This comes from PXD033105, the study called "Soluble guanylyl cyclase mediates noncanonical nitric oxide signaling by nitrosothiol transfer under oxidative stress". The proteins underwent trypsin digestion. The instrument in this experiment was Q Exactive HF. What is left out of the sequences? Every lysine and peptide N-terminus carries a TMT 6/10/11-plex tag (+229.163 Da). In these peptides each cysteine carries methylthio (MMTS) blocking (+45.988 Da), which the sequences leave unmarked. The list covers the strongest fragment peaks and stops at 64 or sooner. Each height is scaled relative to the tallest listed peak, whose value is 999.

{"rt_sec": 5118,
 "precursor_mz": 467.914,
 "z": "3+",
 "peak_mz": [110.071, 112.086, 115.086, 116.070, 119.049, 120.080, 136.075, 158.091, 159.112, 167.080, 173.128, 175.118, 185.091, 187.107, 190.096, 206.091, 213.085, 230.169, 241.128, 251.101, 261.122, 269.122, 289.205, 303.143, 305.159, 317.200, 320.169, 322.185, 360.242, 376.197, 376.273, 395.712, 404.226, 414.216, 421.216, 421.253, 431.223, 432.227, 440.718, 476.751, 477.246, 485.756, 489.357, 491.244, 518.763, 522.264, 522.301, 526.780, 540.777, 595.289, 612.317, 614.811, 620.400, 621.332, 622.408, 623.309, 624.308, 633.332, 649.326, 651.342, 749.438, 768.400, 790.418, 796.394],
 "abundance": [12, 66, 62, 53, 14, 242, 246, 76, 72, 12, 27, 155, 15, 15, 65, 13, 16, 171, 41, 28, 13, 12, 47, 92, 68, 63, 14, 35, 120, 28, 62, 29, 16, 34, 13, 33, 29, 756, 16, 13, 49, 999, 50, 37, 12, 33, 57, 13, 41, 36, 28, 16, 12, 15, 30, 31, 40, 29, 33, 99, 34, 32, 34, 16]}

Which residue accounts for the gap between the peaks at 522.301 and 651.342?
Subtraction gives 129.041, which matches the residue mass of glutamate (E) (129.043).

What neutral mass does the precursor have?
1400.720 Da, calculated as (m/z − 1.00728) × 3.

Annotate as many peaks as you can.
112.086 → R-NH3 immonium
120.080 → F immonium
136.075 → Y immonium
158.091 → y1-NH3
175.118 → y1
230.169 → whole tag
289.205 → a1
305.159 → y2-NH3
317.200 → b1
320.169 → int YR
322.185 → y2
376.197 → b4^2
395.712 → y6-NH3^2
404.226 → y6^2
414.216 → b2-H2O
421.253 → y3
432.227 → b2
440.718 → b5^2
476.751 → y7-H2O^2
477.246 → y7-NH3^2
485.756 → y7^2
491.244 → b6^2
522.301 → y4
540.777 → b7^2
595.289 → b3
633.332 → y5-H2O
651.342 → y5
790.418 → y6-NH3

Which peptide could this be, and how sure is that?
SDYRETVFR (very strong)

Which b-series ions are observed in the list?
b1, b2, b3, b4, b5, b6 and b7.

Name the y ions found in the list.
y1, y2, y3, y4, y5, y6 and y7.